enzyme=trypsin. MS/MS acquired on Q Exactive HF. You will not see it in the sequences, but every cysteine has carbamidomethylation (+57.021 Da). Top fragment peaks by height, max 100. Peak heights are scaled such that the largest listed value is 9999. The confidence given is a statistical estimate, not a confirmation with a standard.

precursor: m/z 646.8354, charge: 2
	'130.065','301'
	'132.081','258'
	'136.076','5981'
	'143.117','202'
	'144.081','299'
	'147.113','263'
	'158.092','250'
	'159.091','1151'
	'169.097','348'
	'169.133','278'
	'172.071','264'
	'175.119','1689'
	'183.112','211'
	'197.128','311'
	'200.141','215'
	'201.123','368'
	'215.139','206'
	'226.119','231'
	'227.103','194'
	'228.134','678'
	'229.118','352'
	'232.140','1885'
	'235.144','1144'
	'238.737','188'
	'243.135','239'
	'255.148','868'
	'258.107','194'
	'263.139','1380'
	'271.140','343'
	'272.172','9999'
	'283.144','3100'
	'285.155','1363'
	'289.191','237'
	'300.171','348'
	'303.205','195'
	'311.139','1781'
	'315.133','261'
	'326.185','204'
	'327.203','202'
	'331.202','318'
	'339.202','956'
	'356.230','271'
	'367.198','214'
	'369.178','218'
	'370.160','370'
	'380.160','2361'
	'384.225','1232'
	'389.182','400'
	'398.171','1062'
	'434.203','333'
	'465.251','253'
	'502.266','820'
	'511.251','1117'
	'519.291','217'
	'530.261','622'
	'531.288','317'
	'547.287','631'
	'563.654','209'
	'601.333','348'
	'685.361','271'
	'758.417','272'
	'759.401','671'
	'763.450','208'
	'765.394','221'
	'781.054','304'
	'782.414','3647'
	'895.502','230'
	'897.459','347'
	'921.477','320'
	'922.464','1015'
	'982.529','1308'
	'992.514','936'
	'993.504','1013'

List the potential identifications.
YFSLPALNDPR - firm

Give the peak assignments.
175.119	y_1
272.172	y_2
685.361	y_6
782.414	y_7
895.502	y_8
982.529	y_9
311.139	b_2
398.171	b_3
511.251	b_4
158.092	y_1-NH3
255.148	y_2-NH3
765.394	y_7-NH3
380.160	b_3-H2O
283.144	a_2
169.097	internal PA
183.112	internal SL-H2O
200.141	internal LN-CO
201.123	internal SL
228.134	internal LN
136.076	imm(Y)